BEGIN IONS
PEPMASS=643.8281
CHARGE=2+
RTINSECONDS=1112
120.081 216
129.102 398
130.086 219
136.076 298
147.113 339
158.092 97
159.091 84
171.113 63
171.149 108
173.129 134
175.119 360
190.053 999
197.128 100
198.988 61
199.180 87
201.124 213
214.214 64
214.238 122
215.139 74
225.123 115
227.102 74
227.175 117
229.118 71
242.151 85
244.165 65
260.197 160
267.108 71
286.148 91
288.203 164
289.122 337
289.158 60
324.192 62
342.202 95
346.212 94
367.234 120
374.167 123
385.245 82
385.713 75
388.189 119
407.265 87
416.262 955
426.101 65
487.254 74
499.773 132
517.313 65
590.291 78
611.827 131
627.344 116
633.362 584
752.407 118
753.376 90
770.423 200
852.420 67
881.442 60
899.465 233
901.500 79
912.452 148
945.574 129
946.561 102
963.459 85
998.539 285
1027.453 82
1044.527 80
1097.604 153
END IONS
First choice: (ac)-M(ox)VVEHPEFLK
Match confidence: near certain, 99%
PTMs: acetylation on the N-terminus and oxidation on M1
Share of listed intensity explained: 55%
Backbone bonds with an ion: 8 of 9
Neutral mass: 1285.642 Da
Peak labels: [(120.081, "imm(F)"), (129.102, "y1-H2O"), (130.086, "y1-NH3"), (147.113, "y1"), (190.053, "b1"), (201.124, "internal VE-CO"), (225.123, "b2-CH4SO"), (227.102, "internal PE"), (229.118, "internal VE"), (260.197, "y2"), (267.108, "internal EH"), (289.122, "b2"), (324.192, "b3-CH4SO"), (385.713, "y6^2+"), (388.189, "b3"), (407.265, "y3"), (487.254, "internal PEFL"), (499.773, "y8^2+"), (590.291, "b5-CH4SO"), (611.827, "parent-CH4SO^2+"), (633.362, "y5"), (752.407, "y6-H2O"), (770.423, "y6"), (881.442, "y7-H2O"), (899.465, "y7"), (963.459, "b8-CH4SO"), (998.539, "y8"), (1027.453, "b8"), (1097.604, "y9")]

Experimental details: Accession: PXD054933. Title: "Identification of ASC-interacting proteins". The analysed material came from Mus musculus. Immunoprecipitation-mass spectrometry with an anti-ASC antibody was used to find proteins that interact with ASC during NLRP3 inflammasome stimulation. Wild-type and Asc knockout mouse bone marrow-derived macrophages were stimulated with LPS and ATP. The knockout IP serves as the background control. Conditions of this sample: material: bone marrow-derived macrophages; genotype: wild type; treatment: LPS plus ATP; dose: LPS 500 ng/mL, ATP 5 mM; extract: anti-ASC immunoprecipitation. The digestion used trypsin. The spectra come from Q Exactive HF, and fragmentation was by HCD.